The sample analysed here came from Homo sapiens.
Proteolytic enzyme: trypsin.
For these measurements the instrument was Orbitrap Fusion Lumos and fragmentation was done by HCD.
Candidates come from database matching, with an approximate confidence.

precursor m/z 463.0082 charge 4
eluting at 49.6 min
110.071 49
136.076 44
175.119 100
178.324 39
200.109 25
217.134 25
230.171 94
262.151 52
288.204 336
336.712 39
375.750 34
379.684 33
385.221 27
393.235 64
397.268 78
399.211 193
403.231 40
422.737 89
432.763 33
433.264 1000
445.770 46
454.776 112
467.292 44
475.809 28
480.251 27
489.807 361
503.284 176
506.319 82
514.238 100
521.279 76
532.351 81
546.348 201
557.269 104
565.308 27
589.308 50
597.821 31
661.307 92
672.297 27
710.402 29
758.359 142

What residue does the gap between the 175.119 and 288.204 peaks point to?
The two peaks differ by 113.085; this matches leucine or isoleucine (L/I), residue mass 113.084.

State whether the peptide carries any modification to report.
Yes. Reportable: a TMT 6/10/11-plex tag on the N-terminus and deamidation on N6.

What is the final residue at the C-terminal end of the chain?
Arginine (R).

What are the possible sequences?
  [+229.1629]-YIIRDN[+0.9840]GDRIDLR (secure, 99%)

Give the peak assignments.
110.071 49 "?"
136.076 44 "Imm-Y"
175.119 100 "y(1)+"
178.324 39 "?"
200.109 25 "?"
217.134 25 "?"
230.171 94 "cleaved tag"
262.151 52 "?"
288.204 336 "y(2)+"
336.712 39 "y(5)++"
375.750 34 "?"
379.684 33 "?"
385.221 27 "y(3)-H2O+"
393.235 64 "b(1)+"
397.268 78 "?"
399.211 193 "?"
403.231 40 "y(3)+"
422.737 89 "y(7)++"
432.763 33 "?"
433.264 1000 "?"
445.770 46 "b(5)++"
454.776 112 "?"
467.292 44 "?"
475.809 28 "?"
480.251 27 "y(8)++"
489.807 361 "?"
503.284 176 "b(6)++"
506.319 82 "b(2)+"
514.238 100 "?"
521.279 76 "b(11)+++"
532.351 81 "?"
546.348 201 "?"
557.269 104 "?"
565.308 27 "?"
589.308 50 "b(8)++"
597.821 31 "?"
661.307 92 "?"
672.297 27 "?"
710.402 29 "?"
758.359 142 "?"

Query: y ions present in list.
y1, y2, y3, y5, y7 and y8.

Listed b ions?
b1, b2, b5, b6, b8 and b11.

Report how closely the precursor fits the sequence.
Using the theoretical m/z of 463.0087, one obtains an error of -1.1 ppm.

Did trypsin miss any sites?
Cleavage did not occur after R4 and R9; the total is 2.